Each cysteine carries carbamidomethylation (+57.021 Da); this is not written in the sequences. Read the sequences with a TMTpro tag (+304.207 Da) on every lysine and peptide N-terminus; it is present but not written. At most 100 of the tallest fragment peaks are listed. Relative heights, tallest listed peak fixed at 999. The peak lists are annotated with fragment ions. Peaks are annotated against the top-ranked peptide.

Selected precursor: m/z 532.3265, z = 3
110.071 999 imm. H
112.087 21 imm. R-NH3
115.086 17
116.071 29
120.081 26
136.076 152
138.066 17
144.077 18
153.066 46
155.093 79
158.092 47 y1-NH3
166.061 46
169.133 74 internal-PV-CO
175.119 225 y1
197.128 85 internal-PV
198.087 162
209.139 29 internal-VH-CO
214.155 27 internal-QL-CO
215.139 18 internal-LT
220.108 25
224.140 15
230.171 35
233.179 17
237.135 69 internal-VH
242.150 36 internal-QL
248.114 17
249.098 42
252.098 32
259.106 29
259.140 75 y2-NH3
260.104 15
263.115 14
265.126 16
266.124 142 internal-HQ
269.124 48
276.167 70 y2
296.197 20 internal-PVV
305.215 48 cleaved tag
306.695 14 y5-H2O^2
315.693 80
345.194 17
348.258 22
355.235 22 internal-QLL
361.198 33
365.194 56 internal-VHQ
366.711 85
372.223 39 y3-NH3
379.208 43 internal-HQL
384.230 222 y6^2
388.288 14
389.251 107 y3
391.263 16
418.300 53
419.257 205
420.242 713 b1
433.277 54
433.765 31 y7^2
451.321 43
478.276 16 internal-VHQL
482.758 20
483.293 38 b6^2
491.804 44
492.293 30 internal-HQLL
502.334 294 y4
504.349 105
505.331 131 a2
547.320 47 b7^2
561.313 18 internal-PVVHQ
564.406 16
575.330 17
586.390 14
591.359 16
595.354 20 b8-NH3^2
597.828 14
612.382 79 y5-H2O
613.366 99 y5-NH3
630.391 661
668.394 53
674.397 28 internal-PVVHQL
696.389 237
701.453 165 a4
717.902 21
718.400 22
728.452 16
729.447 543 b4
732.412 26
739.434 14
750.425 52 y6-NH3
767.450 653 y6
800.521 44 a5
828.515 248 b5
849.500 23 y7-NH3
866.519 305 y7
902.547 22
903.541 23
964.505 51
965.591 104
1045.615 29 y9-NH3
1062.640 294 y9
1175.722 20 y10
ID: DIPVVHQLLTR (prob. 0.99)
Modified residues: only the fixed ones | Calculated monoisotopic mass: 1593.9527 Da | Precursor error: +3.1 ppm | Backbone bonds with an ion: 9 of 10 | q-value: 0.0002 | From protein: Glycylpeptide N-tetradecanoyltransferase 1 (NMT1, P30419) | Protein positions: 345-355 | Taxon: Homo sapiens | Measured neutral mass: 1593.958 Da

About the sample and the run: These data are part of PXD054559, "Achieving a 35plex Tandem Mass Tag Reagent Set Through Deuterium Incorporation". organism=Homo sapiens. The sample: material: cells. Proteolytic enzyme: trypsin. Frag. method: HCD.